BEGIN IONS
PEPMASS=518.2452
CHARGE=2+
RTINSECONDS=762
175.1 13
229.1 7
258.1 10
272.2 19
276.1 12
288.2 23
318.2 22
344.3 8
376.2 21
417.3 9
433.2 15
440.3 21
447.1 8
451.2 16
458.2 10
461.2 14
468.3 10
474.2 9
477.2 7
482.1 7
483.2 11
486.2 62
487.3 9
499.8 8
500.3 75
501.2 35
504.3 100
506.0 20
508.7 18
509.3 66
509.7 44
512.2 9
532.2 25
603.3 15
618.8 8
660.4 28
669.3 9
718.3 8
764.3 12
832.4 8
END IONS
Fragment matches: 318.2 (y3 +NGK) | 417.3 (y4 +V) | 504.3 (y5 +S) | 603.3 (y6 +V) | 660.4 (y7 +G) | 461.2 (y9^2 +NM[+15.9949]) | 229.1 (b3 +GGN) | 376.2 (b4 +M[+15.9949]) | 433.2 (b5 +G) | 532.2 (b6 +V) | 718.3 (b8 +SV) | 832.4 (b9 +N) | 509.3 (precursor-H2O^2)
First choice: GGNM[+15.9949]GVSVNGK
Chance of being right: 99%
Molecular formula: C40H70N14O16S
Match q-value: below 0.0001
Protein match: Chalcone isomerase domain-containing protein (AB1Y20_022350, A0AB34JJA0)
Measured neutral mass: 1034.476 Da

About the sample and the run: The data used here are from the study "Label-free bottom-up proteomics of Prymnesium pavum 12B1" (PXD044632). The specimen is from Prymnesium parvum. Sample details: strain: 12B1; material: lyophilized cell pellet; extract: tryptic peptides (urea/SDS lysate). The peptides come from proteins digested with trypsin. The measurements used Orbitrap Fusion as the mass spectrometer and CID for fragmentation. Low-resolution MS/MS; allow 0.5 m/z on fragment masses.